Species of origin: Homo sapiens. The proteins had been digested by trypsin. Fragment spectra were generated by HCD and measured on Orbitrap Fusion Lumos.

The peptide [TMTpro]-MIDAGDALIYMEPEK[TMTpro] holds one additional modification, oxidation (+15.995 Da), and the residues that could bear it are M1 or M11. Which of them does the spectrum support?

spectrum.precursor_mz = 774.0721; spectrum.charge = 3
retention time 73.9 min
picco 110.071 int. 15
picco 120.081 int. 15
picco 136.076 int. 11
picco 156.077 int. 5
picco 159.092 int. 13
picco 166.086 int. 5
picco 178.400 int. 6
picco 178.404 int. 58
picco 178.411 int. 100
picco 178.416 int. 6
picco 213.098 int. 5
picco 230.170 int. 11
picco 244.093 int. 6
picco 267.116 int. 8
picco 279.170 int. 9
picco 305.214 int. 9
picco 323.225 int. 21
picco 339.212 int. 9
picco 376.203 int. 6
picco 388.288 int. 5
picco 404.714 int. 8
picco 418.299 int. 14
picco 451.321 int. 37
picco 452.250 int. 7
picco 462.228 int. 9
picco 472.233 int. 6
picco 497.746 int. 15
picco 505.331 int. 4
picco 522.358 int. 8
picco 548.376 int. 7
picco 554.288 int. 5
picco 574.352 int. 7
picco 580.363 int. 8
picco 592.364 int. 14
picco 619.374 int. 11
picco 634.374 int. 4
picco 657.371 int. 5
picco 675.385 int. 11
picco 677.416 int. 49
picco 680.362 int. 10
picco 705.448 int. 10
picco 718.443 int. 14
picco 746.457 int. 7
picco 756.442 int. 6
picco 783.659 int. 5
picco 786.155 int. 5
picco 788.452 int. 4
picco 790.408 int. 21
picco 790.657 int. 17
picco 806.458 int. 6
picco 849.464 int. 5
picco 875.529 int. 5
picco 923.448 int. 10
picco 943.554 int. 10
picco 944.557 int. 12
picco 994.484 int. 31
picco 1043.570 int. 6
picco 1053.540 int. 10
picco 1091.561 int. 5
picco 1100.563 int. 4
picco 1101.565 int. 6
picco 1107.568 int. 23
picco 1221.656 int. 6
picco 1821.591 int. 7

Site = M1; peptide = [TMTpro]-M[Oxidation]IDAGDALIYMEPEK[TMTpro]. For b6 at 923.448, b7 at 994.484 and b8 at 1107.568, M1 gives a match and placement on M11 gives none.

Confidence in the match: near certain
Peak labels:
Imm-Y: 136.08
internal DAG: 244.09
intact tag: 305.21
y3^2: 339.21
y1: 451.32
b1: 452.25
y2: 580.36
y3: 677.42
b3: 680.36
y4-18: 788.45
b5-18: 790.41
y4: 806.46
b6: 923.45
b7: 994.48
b8-64: 1043.57
y6: 1100.56
y6 M+1: 1101.57
b8: 1107.57